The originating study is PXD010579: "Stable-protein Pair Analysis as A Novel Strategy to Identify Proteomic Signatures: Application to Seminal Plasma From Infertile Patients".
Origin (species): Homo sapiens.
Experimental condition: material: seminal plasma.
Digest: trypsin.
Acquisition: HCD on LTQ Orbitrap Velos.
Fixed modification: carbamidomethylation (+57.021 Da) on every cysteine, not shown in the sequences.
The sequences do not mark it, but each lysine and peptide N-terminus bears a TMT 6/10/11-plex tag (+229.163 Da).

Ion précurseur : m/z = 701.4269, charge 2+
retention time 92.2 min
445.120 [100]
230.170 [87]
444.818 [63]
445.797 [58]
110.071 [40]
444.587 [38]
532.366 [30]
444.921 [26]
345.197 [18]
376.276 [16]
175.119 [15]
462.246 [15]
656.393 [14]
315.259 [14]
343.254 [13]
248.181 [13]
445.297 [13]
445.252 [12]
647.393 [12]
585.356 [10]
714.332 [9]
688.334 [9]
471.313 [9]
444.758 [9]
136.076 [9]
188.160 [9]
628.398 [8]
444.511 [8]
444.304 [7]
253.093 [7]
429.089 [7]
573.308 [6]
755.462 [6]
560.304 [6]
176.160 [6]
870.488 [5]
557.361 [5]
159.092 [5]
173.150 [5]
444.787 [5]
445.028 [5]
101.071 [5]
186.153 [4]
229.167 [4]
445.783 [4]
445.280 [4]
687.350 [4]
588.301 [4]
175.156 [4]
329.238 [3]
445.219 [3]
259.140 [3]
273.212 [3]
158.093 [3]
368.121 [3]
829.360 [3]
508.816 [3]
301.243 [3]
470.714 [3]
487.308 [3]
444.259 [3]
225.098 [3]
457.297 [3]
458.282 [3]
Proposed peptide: GQAVAVPSSK
Confidence: 0.35
Other contenders: something else 0.65
What each peak is: 101.071 is immonium Q, 230.170 is intact tag, 376.276 is y1, 445.297 is y2-H2O, 557.361 is a4, 585.356 is b4, 628.398 is a5, 647.393 is y4, 656.393 is b5, 755.462 is b6